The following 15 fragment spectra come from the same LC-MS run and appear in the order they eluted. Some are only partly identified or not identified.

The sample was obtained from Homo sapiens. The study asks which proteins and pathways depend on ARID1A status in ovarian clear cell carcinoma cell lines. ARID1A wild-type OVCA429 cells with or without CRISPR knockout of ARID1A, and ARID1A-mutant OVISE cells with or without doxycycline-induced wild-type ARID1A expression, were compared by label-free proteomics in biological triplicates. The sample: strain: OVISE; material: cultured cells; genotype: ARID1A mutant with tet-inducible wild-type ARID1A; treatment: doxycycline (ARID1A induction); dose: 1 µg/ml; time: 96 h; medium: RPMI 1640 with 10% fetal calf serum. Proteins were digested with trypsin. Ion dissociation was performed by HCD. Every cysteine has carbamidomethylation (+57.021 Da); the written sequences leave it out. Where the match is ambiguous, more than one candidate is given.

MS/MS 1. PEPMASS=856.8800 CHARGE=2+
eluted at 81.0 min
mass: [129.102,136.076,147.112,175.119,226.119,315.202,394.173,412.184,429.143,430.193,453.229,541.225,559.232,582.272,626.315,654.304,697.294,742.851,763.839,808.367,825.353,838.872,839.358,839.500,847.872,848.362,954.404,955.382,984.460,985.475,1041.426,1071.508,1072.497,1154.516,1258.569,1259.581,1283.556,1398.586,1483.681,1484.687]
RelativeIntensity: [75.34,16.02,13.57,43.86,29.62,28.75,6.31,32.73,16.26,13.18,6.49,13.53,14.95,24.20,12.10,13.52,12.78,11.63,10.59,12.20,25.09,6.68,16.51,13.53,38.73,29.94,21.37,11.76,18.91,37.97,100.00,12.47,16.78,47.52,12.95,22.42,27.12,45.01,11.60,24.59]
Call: EGKDELSEQDEMFR
Chance of being right: 0.99
Could also be: none close
Formula: C70H109N19O29S
Theoretical neutral mass: 1711.7359 Da
From protein: V-set domain-containing T-cell activation inhibitor 1 (VTCN1, Q7Z7D3)
Protein positions: 85-98
Species: Homo sapiens
Precursor neutral mass: 1711.745 Da
Order not shown by the fragments: E1-G2, M12-F13
Ions assigned:
175.119  y1
412.184  b4-H2O
430.193  b4
453.229  y3
541.225  b5-H2O
559.232  b5
582.272  y4
654.304  b6-H2O
697.294  y5
763.839  y12++
825.353  y6
847.872  parent-H2O++
848.362  parent-NH3++
954.404  y7
1041.426  y8
1154.516  y9
1283.556  y10
1398.586  y11

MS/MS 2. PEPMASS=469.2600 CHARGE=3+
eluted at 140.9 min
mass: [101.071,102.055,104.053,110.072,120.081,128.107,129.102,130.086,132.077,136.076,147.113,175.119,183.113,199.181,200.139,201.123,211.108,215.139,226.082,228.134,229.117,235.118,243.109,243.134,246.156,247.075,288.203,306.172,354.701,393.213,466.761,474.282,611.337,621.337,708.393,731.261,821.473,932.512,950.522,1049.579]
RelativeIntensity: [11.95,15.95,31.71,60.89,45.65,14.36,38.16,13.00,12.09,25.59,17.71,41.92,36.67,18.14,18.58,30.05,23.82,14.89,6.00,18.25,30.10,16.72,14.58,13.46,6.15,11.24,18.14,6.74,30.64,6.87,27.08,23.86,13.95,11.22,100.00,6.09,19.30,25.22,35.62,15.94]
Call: LNQ[Deamidated]VELPHWLR
Chance of being right: 0.45
Could also be: LNQVELPHWLR via the M+1 peak, 0.40; LN[Deamidated]QVELPHWLR, 0.15
From protein: Phosphatidylserine decarboxylase proenzyme, mitochondrial (PISD, Q9UG56)
Protein positions: 126-136
Species: Homo sapiens
Precursor neutral mass: 1404.758 Da
Ions assigned, taking the likeliest candidate:
102.055  immonium E
110.072  immonium H
175.119  y1
200.139  a2
201.123  int. Q[Deamidated]V-CO
211.108  b2-NH3
215.139  int. EL-CO
228.134  b2
229.117  int. Q[Deamidated]V
235.118  int. PH
243.134  int. EL
288.203  y2
306.172  y4++
354.701  y5++
466.761  y7-H2O++
474.282  y3
611.337  y4
708.393  y5
821.473  y6
932.512  y7-H2O
950.522  y7
1049.579  y8

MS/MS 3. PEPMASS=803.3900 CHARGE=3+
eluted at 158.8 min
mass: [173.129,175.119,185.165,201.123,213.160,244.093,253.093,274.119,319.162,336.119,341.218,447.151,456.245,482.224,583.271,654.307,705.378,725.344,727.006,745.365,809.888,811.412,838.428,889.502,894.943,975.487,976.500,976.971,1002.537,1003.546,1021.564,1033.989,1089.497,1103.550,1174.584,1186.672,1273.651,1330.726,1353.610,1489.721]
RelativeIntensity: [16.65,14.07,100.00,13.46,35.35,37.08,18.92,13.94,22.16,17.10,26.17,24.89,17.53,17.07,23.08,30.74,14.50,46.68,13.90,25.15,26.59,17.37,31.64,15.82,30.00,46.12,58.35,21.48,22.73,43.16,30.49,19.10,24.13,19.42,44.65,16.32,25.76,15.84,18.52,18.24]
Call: LVQDYGLESEVAQHLAATYGDK via the M+1 peak
Chance of being right: 0.85
Could also be: none close
Formula: C106H163N27O37
Theoretical neutral mass: 2406.1703 Da
From protein: Glycerol-3-phosphate dehydrogenase, mitochondrial (GPD2, P43304)
Protein positions: 483-504
Species: Homo sapiens
Precursor neutral mass: 2407.148 Da (M+1 peak)
Order not shown by the fragments: L1-V2, G6-L7, S9-E10, G20-K22
Ions assigned:
185.165  a2
213.160  b2
244.093  int. QD
319.162  y3
336.119  int. DYG
341.218  b3
456.245  b4
482.224  y4
583.271  y5
654.307  y6
725.344  y7
745.365  y14++
809.888  y15++
838.428  y8
894.943  y17++
975.487  y9
1033.989  y19++
1089.497  y20-NH3++
1103.550  y10
1174.584  y11
1273.651  y12
1489.721  y14

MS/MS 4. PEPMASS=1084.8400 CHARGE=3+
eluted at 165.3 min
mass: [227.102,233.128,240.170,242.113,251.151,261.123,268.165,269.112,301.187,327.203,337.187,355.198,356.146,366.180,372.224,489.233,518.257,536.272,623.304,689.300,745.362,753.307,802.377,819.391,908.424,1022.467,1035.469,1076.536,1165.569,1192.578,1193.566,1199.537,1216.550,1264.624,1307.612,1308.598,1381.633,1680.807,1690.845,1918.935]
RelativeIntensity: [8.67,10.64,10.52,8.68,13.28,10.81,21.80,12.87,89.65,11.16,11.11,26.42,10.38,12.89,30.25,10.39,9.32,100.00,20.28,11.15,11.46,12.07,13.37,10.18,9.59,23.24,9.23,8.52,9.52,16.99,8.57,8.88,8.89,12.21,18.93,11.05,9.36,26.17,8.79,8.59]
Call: NSSAQAFLGPENPEEPYLDGINYNCVAPGK via the M+1 peak
Chance of being right: 0.90
Could also be: none close
Formula: C142H211N37O49S
Theoretical neutral mass: 3250.4877 Da
From protein: Structural maintenance of chromosomes protein 1A (SMC1A, Q14683)
Protein positions: 1091-1120
Species: Homo sapiens
Precursor neutral mass: 3251.498 Da (M+1 peak)
Order not shown by the fragments: N1-L8, G9-N12, P13-E15, P16-L18, G20-I21, N24-V26, P28-K30
Ions assigned:
227.102  int. PE
261.123  a3
268.165  int. LGP
301.187  y3
355.198  y4-NH3
356.146  int. PEE
372.224  y4
489.233  int. PYLD
689.300  b7-NH3
745.362  y7
802.377  b8-NH3
819.391  b8
908.424  y8
1022.467  y9
1192.578  y11
1199.537  b12-NH3
1216.550  b12
1307.612  y12
1680.807  y15

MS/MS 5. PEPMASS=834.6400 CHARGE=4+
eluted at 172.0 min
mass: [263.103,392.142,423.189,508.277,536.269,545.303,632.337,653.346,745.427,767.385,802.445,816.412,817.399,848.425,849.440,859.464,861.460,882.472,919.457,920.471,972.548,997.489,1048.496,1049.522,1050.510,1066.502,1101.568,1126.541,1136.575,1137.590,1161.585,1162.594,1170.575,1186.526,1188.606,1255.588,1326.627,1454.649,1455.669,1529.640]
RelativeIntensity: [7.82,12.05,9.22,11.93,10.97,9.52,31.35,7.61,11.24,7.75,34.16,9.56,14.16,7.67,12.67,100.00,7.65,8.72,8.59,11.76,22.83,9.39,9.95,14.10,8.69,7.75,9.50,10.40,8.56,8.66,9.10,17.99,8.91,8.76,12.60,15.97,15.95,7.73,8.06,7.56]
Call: EVDPLVYNMSHEDPGN[Deamidated]VSYSEIGGLSEQIR
Chance of being right: 0.50
Could also be: EVDPLVYNMSHEDPGNVSYSEIGGLSEQIR via the M+1 peak, 0.20; EVDPLVYN[Deamidated]MSHEDPGNVSYSEIGGLSEQIR, 0.15
From protein: 26S proteasome regulatory subunit 10B (PSMC6, P62333)
Protein positions: 114-143
Species: Homo sapiens
Precursor neutral mass: 3334.531 Da
Ions assigned, taking the likeliest candidate:
423.189  b4-H2O
536.269  b5-H2O
545.303  y4
632.337  y5
653.346  b6
745.427  y6
802.445  y7
816.412  b7
859.464  y8
972.548  y9
1101.568  y10
1188.606  y11
1529.640  b13

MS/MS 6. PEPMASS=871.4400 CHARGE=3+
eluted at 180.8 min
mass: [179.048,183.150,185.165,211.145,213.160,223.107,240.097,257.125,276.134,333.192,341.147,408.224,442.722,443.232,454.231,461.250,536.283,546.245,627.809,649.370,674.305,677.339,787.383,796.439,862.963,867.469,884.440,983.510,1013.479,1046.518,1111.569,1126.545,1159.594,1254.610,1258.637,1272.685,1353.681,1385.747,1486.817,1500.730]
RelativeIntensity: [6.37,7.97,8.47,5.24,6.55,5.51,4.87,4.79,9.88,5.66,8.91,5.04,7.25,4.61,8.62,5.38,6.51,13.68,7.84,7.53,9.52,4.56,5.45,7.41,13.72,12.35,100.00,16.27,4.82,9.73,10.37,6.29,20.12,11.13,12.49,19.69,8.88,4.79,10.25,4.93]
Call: LGDHLLFASGDQVFQVPIQGPGCR via the M+1 peak
Chance of being right: 0.90
Could also be: none close
Formula: C116H179N33O34S
Theoretical neutral mass: 2610.3013 Da
From protein: Macrophage-stimulating protein receptor (MST1R, Q04912)
Protein positions: 505-528
Species: Homo sapiens
Precursor neutral mass: 2611.298 Da (M+1 peak)
Order not shown by the fragments: L1-L5, S9-D11, G20-R24
Ions assigned:
183.150  int. PI-CO
211.145  int. PI
276.134  int. FQ
442.722  y8++
536.283  b5
546.245  y5
627.809  b12++
649.370  b6
674.305  y6
677.339  b13++
787.383  y7
796.439  b7
867.469  b8
884.440  y8
983.510  y9
1111.569  y10
1126.545  b11
1254.610  b12
1258.637  y11
1353.681  b13

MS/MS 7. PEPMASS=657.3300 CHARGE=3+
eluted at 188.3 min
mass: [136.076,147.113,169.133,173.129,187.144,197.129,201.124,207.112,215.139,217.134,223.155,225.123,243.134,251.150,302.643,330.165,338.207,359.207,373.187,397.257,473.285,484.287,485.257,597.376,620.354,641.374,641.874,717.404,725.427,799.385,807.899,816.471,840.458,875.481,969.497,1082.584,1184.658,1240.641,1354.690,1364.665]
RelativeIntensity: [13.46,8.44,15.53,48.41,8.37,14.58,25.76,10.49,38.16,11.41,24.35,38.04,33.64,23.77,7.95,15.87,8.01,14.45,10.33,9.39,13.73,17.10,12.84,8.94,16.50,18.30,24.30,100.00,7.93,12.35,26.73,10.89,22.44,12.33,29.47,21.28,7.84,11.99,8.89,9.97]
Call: [Acetyl]-ISIEMNGTLEDQLSHLK
Chance of being right: 0.99
Could also be: none close
Formula: C84H140N22O30S
Theoretical neutral mass: 1968.9826 Da
From protein: Alpha-actinin-4 (ACTN4, O43707)
Protein positions: 675-691
Species: Homo sapiens
Precursor neutral mass: 1968.968 Da
Order not shown by the fragments: I1-S2, G7-T8, H15-L16
Ions assigned:
147.113  y1
173.129  int. SI-CO
201.124  int. SI
215.139  a2
223.155  int. HL-CO
225.123  b2-H2O
243.134  b2
251.150  int. HL
330.165  int. SIE
338.207  b3-H2O
397.257  y3
484.287  y4
485.257  b4
597.376  y5
725.427  y6
799.385  y14-NH3++
807.899  y14++
840.458  y7
969.497  y8
1082.584  y9
1240.641  y11
1354.690  y12

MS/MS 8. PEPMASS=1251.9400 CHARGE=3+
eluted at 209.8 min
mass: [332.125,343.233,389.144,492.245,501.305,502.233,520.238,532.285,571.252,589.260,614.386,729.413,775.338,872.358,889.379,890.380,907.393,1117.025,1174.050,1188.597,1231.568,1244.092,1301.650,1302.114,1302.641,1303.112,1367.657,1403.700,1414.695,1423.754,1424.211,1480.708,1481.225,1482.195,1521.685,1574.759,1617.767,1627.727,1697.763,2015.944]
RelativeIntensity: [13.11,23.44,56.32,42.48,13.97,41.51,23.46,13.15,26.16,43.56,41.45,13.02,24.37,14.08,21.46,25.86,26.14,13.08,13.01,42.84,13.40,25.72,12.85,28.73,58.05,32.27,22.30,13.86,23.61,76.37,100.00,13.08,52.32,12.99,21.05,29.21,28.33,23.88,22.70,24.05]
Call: EGYGLSWNPN[Deamidated]LSGHLLSASDDHTICLWDISAVPK
Chance of being right: 0.55
Could also be: none close
Precursor neutral mass: 3752.798 Da
Ions assigned:
332.125  b3-H2O
343.233  y3
389.144  b4-H2O
492.245  a5
501.305  y5
502.233  b5-H2O
520.238  b5
589.260  b6-H2O
614.386  y6
729.413  y7
775.338  b7-H2O
889.379  b8-H2O
907.393  b8
1188.597  y10
1424.211  y26++
1481.225  y27++
1617.767  y29++
1697.763  b31-NH3++

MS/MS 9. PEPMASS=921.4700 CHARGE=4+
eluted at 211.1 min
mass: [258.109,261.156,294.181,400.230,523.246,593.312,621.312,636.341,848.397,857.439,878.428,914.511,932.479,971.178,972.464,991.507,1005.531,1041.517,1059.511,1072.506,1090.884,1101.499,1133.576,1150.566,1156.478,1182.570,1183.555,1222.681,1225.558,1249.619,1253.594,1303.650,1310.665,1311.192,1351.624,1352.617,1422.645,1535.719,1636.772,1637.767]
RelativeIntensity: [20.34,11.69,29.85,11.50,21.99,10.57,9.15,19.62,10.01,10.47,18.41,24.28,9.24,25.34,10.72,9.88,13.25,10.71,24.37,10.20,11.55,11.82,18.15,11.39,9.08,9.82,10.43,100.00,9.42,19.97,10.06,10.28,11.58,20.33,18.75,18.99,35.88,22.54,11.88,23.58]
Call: AVNGAENDPFVRPNLPQLLTLAEYHEQEEIFK via the M+1 peak
Chance of being right: 0.35
Could also be: AVN[Deamidated]GAENDPFVRPNLPQLLTLAEYHEQEEIFK, 0.15
Precursor neutral mass: 3681.851 Da (M+1 peak)
Ions assigned, taking the likeliest candidate:
258.109  int. GAE
294.181  y2
971.178  y24+++
1041.517  y8-H2O
1059.511  y8
1253.594  b12-NH3
1303.650  b24-NH3++
1351.624  y10
1352.617  y10 13C
1422.645  y11
1535.719  y12
1636.772  y13
1637.767  y13 13C

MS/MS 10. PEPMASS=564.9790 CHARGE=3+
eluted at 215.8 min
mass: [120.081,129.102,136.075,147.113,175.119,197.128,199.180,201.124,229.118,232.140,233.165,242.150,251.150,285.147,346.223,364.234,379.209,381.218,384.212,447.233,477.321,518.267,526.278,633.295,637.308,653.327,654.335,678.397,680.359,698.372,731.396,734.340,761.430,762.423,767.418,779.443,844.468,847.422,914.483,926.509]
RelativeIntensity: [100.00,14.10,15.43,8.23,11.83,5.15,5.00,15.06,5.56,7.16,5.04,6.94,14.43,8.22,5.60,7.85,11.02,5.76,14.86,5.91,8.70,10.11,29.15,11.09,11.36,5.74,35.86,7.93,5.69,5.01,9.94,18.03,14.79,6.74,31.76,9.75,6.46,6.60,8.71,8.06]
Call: HLLLSNTFLQFFGR
Chance of being right: 0.99
Could also be: none close
Formula: C81H121N21O19
Theoretical neutral mass: 1691.9148 Da
From protein: BAR/IMD domain-containing adapter protein 2-like 2 (BAIAP2L2, Q6UXY1)
Protein positions: 191-204
Species: Homo sapiens
Precursor neutral mass: 1691.915 Da
Order not shown by the fragments: H1-L2, S5-N6
Ions assigned:
120.081  immonium F
175.119  y1
201.124  int. LS
232.140  y2
242.150  int. LQ
251.150  b2
346.223  b3-H2O
364.234  b3
379.209  y3
381.218  b7-H2O++
384.212  y6++
477.321  b4
526.278  y4
637.308  y5-NH3
654.335  y5
678.397  b6
731.396  b12++
761.430  b7-H2O
762.423  b7-NH3
767.418  y6
779.443  b7
914.483  y7
926.509  b8

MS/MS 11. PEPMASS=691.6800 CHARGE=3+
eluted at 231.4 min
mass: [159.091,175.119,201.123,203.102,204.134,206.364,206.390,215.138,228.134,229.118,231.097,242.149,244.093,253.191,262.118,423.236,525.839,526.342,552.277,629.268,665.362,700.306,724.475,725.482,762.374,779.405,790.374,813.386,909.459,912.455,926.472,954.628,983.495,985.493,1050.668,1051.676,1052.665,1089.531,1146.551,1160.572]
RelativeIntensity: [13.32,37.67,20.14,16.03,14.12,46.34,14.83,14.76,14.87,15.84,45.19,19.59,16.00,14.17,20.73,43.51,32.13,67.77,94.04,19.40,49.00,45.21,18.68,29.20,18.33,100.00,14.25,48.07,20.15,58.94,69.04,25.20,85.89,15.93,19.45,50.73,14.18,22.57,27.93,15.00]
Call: NDYVHALVAYFNIEFTR via the M+1 peak
Chance of being right: 0.90
Could also be: none close
Formula: C97H138N24O27
Theoretical neutral mass: 2071.0163 Da
From protein: Protein arginine N-methyltransferase 1 (PRMT1, Q99873)
Protein positions: 278-294
Species: Homo sapiens
Precursor neutral mass: 2072.018 Da (M+1 peak)
Order not shown by the fragments: N1-H5, F15-T16
Ions assigned:
175.119  y1
228.134  int. NI
262.118  int. FN
423.236  y3
552.277  y4
629.268  b5
665.362  y5
700.306  b6
762.374  y6-NH3
779.405  y6
813.386  b7
912.455  b8
926.472  y7
983.495  b9
1089.531  y8
1146.551  b10
1160.572  y9

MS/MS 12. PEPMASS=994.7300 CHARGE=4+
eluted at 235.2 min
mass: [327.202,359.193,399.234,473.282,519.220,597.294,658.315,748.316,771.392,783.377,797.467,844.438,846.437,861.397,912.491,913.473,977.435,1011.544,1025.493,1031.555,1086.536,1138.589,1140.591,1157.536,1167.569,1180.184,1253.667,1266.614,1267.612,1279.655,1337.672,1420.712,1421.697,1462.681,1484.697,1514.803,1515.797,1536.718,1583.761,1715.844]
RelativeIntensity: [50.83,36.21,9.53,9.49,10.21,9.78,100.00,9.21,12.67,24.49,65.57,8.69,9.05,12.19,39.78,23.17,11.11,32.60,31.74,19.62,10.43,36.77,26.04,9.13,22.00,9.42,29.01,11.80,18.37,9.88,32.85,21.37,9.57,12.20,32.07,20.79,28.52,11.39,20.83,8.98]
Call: LVNLGCAMGHPSFVMSNSFTNQVM[Oxidation]AQIELWTHPDK
Chance of being right: 0.75
Could also be: LVNLGCAMGHPSFVM[Oxidation]SNSFTNQVMAQIELWTHPDK, 0.05; LVNLGCAM[Oxidation]GHPSFVMSNSFTNQVMAQIELWTHPDK, 0.05
The doubt is over which residue is modified.
From protein: Adenosylhomocysteinase (AHCY, P23526)
Protein positions: 344-378
Species: Homo sapiens
Precursor neutral mass: 3974.891 Da
Ions assigned, taking the likeliest candidate:
327.202  b3
359.193  y3
597.294  y5
783.377  y6
1025.493  y8
1138.589  y9
1266.614  y10
1267.612  y10 13C
1337.672  y11
1420.712  y12-CH4SO
1484.697  y12
1583.761  y13

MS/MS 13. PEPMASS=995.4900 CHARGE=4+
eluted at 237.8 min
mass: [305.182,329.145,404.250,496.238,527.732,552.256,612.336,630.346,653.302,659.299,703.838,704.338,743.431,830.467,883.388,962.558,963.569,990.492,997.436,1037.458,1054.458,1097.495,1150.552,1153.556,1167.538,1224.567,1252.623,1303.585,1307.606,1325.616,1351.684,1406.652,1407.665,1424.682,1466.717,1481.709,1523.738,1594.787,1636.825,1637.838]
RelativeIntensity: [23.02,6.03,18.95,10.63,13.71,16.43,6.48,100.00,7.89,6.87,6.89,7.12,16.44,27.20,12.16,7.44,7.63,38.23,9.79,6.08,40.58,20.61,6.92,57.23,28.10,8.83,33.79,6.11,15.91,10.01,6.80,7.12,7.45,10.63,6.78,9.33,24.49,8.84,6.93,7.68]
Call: HEWVTTENGIGTVGISNFAQEALGDVVYCSLPEVGTK via the M+1 peak
Chance of being right: 0.85
Could also be: none close
Formula: C175H269N45O59S
Theoretical neutral mass: 3976.9153 Da
From protein: Glycine cleavage system H protein, mitochondrial (GCSH, P23434)
Protein positions: 57-93
Species: Homo sapiens
Precursor neutral mass: 3977.931 Da (M+1 peak)
Order not shown by the fragments: H1-V4, T6-E7, S16-A22, P32-E33, G35-K37
Ions assigned:
305.182  y3
329.145  int. AQE
404.250  y4
527.732  b9++
552.256  b4
612.336  y6-H2O
630.346  y6
653.302  b5
703.838  b13-H2O++
704.338  b13-H2O++ 13C
743.431  y7
830.467  y8
883.388  b7
990.492  y9
997.436  b8
1054.458  b9
1153.556  y10
1167.538  b10
1224.567  b11
1252.623  y11
1307.606  b12-H2O
1325.616  b12
1351.684  y12
1407.665  b13-NH3
1424.682  b13
1466.717  y13
1481.709  b14
1523.738  y14
1594.787  b15
1636.825  y15
1637.838  y15 13C

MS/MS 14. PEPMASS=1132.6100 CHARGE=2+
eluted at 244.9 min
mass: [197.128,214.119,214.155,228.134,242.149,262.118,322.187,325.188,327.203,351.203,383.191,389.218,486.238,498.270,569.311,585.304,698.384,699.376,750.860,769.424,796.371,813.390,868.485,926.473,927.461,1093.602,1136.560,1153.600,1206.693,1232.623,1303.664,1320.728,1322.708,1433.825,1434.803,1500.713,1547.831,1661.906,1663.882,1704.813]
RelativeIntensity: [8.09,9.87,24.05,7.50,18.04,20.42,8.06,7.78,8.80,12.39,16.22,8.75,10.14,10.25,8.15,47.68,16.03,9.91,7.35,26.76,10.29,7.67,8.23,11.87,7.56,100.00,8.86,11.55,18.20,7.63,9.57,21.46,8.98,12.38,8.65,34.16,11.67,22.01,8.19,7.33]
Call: QIFN[Deamidated]VNNLNLPQVALSFGFK
Chance of being right: 0.80
Could also be: QIFNVNNLNLPQVALSFGFK via the M+1 peak, 0.15
The extra dalton could be deamidation or an isotope peak.
From protein: ATP-dependent RNA helicase DDX18 (DDX18, Q9NVP1)
Protein positions: 597-616
Species: Homo sapiens
Precursor neutral mass: 2263.205 Da
Ions assigned, taking the likeliest candidate:
214.119  int. VN
214.155  a2
228.134  int. NL
242.149  b2
325.188  int. NLP
351.203  y3
389.218  b3
486.238  b4-H2O
498.270  y4
585.304  y5
698.384  y6
769.424  y7
813.390  b7-H2O
868.485  y8
926.473  b8-H2O
927.461  b8-NH3
1093.602  y10
1153.600  b10-H2O
1206.693  y11
1320.728  y12
1433.825  y13
1547.831  y14
1661.906  y15

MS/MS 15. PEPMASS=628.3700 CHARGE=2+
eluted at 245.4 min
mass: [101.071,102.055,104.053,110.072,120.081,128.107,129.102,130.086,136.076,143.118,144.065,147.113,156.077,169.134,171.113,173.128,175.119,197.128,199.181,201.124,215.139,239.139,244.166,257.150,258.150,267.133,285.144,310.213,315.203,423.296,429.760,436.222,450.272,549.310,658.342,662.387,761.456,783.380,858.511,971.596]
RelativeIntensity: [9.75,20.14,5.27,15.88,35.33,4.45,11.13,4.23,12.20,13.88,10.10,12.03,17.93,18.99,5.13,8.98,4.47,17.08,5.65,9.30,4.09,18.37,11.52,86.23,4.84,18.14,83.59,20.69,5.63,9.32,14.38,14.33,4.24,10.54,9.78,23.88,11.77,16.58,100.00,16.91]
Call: [Acetyl]-ELLPVLISAMK
Chance of being right: 0.99
Could also be: none close
Formula: C58H102N12O16S
Theoretical neutral mass: 1254.7257 Da
From protein: Vinculin (VCL, P18206)
Protein positions: 200-210
Species: Homo sapiens
Precursor neutral mass: 1254.725 Da
Order not shown by the fragments: E1-L2, S8-M10
Ions assigned:
102.055  immonium E
104.053  immonium M
129.102  y1-H2O
130.086  y1-NH3
144.065  a1
147.113  y1
169.134  int. PV-CO
173.128  int. IS-CO
197.128  int. PV
201.124  int. IS
257.150  a2
267.133  b2-H2O
285.144  b2
310.213  int. LPV
423.296  int. LLPV
429.760  y8++
436.222  y4
549.310  y5
662.387  y6
761.456  y7
858.511  y8
971.596  y9